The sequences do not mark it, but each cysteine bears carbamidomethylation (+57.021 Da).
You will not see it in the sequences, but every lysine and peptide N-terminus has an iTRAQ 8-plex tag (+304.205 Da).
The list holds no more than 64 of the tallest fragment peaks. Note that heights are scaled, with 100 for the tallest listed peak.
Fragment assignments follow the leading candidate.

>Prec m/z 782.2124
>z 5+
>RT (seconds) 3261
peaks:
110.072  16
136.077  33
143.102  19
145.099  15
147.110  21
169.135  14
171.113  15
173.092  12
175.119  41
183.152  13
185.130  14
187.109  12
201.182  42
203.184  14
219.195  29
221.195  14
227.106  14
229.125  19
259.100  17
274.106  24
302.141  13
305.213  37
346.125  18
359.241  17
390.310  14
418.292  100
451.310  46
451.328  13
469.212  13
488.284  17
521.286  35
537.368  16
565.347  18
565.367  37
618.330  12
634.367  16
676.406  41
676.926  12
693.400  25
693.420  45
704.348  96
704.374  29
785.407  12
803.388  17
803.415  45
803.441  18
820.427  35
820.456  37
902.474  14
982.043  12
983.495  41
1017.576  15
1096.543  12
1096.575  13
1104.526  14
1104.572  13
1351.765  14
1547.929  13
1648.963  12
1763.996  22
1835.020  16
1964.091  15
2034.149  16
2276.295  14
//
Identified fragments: y1 at 175.119 | y3 at 359.241 | y4 at 488.284 | y6 at 704.348 | y7 at 803.415 | y8 at 902.474 | y10 at 1104.572 | b1 at 418.292 | b2 at 565.367 | b3 at 693.420 | b6++ at 676.406 | b8 at 1547.929 | b9 at 1648.963 | b10 at 1763.996 | b11 at 1835.020 | b12++ at 982.043 | b13 at 2034.149 | b13++ at 1017.576 | y2-NH3 at 229.125 | y7-H2O at 785.407 | a2 at 537.368 | int AV at 171.113 | int AT at 173.092 | cleaved tag at 305.213
Candidate: LFQPEKPVTN(deam)AQAAVALATGDASDVVSEELAR 0.95
PTMs: deamidation on N10 | Protein: SLH domain-containing protein (Ahy_B05g073956, A0A444YXI4) | Neutral mass: 3906.026 Da

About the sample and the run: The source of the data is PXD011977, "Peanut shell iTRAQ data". The sample comes from Arachis hypogaea. Recorded for this sample: run type: fraction series; material: shell; extract: high-pH reversed-phase peptide fraction; itraq channels: mixed treatment conditions. Proteolysis was carried out with trypsin. Instrument = TripleTOF 5600.